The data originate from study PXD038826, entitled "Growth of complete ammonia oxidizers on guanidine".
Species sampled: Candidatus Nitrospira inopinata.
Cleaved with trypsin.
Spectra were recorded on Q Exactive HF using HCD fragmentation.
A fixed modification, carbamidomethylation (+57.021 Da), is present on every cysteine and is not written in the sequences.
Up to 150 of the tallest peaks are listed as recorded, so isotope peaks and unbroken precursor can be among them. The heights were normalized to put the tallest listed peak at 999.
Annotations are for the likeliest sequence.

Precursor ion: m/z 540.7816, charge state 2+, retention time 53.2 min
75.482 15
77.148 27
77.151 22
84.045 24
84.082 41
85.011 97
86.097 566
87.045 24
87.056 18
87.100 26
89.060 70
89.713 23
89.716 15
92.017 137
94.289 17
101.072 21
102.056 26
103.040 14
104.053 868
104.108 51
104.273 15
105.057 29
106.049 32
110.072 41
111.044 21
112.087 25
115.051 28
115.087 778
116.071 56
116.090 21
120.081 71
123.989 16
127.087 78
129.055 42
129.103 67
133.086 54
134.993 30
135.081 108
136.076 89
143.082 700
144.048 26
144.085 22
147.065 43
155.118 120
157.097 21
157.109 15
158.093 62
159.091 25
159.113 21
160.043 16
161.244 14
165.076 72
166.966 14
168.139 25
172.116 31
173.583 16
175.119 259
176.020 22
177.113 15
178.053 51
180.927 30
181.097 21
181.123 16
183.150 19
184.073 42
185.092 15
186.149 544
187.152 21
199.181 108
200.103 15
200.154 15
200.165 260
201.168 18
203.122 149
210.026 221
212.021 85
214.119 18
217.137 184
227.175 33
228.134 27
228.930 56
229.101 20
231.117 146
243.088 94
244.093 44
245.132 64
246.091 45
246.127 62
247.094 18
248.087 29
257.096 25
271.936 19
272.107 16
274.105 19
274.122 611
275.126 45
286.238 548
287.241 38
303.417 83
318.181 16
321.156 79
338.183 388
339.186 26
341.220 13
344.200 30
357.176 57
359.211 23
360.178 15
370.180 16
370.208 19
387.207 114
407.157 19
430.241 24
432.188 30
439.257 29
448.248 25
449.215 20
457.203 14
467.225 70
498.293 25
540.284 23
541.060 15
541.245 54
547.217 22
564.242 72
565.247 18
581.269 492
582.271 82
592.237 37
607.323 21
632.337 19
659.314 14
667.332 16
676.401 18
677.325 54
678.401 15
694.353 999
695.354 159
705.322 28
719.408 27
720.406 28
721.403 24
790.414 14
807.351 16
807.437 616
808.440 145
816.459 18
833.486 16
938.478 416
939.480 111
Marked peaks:
Imm-E-H2O	84.045
Imm-L/I	86.097
Imm-N	87.056
Imm-L/I M+1	87.100
Imm-E	102.056
Imm-M	104.053
Imm-M M+1	105.057
Imm-R-NH3	112.087
a1	115.087
a1 M+1	116.090
Imm-Y	136.076
b1	143.082
b1 M+1	144.085
y1-H2O	157.109
y1-NH3	158.093
y1	175.119
int II-CO	199.181
int MI-CO	217.137
int II	227.175
int IN	228.134
int NE	244.093
int MI	245.132
a2	246.127
b2	274.122
b2 M+1	275.126
y2-NH3	321.156
y2	338.183
y2 M+1	339.186
int IIN	341.220
int INE	357.176
a3	359.211
b3	387.207
int NEY	407.157
y3-H2O	449.215
y3	467.225
y4-NH3	564.242
y4-NH3 M+1	565.247
y4	581.269
y4 M+1	582.271
y5-NH3	677.325
y5	694.353
y5 M+1	695.354
y6-NH3	790.414
y6	807.437
y6 M+1	808.440
y7	938.478
y7 M+1	939.480
Hits:
#1 (carb)-VMIINEYR | 90%
Elemental formula: C47H77N13O14S
Theoretical neutral mass: 1079.5434 Da
Intensity explained: 63%
Cleavages seen: 7 of 7
Protein: Putative Fe(2+)-trafficking protein YggX (NITINOP_2472, A0A0S4KYH6)
Position in protein: 46-53
Protein's organism: Candidatus Nitrospira
Neutral mass: 1079.549 Da